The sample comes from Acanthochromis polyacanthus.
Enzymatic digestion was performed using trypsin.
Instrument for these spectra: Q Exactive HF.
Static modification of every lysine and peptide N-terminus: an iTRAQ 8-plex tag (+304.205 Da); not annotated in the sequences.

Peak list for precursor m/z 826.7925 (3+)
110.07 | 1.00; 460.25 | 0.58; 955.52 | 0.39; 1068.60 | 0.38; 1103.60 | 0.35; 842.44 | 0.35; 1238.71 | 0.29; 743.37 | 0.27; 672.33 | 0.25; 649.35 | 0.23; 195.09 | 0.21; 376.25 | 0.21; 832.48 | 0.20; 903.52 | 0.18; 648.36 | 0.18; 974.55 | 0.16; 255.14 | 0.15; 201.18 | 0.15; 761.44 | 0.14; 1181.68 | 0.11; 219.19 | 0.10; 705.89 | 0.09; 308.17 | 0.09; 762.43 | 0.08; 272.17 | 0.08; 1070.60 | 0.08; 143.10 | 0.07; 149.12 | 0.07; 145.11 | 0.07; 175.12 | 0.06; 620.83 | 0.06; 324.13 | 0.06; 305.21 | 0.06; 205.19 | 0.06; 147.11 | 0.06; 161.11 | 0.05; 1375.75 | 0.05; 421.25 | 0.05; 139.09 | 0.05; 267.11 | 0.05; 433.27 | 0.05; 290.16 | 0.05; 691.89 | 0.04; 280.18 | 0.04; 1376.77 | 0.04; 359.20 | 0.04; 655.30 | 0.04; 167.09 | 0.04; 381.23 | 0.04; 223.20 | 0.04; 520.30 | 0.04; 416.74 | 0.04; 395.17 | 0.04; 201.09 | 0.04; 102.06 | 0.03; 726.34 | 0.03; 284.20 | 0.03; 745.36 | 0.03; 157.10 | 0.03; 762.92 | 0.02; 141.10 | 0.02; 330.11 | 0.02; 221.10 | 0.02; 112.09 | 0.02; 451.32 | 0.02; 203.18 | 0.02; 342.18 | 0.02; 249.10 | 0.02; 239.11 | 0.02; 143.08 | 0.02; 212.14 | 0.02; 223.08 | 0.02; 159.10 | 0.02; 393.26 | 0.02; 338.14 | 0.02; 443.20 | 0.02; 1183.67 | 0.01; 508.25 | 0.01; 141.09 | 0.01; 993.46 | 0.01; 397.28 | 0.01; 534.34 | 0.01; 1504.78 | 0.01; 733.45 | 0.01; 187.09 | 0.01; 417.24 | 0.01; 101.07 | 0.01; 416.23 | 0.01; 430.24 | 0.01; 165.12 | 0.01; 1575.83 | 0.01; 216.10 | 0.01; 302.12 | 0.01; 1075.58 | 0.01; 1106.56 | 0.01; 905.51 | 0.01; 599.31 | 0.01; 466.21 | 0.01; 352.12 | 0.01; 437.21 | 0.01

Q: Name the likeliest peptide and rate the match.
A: AGSQLAAAEHGIIIVAPDTSPR (high)

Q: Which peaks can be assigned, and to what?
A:
ion	m/z
y1	175.12
y2	272.17
y3	359.20
y4	460.25
y6	672.33
y7	743.37
y8	842.44
y9	955.52
y10	1068.60
y11	1181.68
y12	1238.71
y13	1375.75
y15	1575.83
b1	376.25
b2	433.27
b3	520.30
b4	648.36
b5	761.44
b6	832.48
b7	903.52
b8	974.55
b9	1103.60
b10^2+	620.83
b11^2+	649.35
b12^2+	705.89
b13^2+	762.43
y2-NH3	255.14
y3-NH3	342.18
y6-NH3	655.30
y7-NH3	726.34
a5	733.45
int(AA)	143.08
int(HG-CO)	167.09
int(HG)	195.09
int(AE)	201.09
int(SQ)	216.10
int(EH-CO)	239.11
int(EH-H2O)	249.10
int(EH)	267.11
int(GII)	284.20
int(HGI)	308.17
int(EHG)	324.13
int(AEH)	338.14
int(AEHG)	395.17
int(HGII)	421.25
int(EHGI)	437.21
immonium Q	101.07
immonium E	102.06
immonium H	110.07
immonium R-NH3	112.09

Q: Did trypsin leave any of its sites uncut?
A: No missed cleavages.

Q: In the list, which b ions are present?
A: b1, b2, b3, b4, b5, b6, b7, b8, b9, b10, b11, b12 and b13.

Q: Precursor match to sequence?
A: By calculation the m/z is 826.7921, which means an error of +0.5 ppm.

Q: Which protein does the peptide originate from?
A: S-formylglutathione hydrolase (A0A3Q1EC95), residues 65 to 86.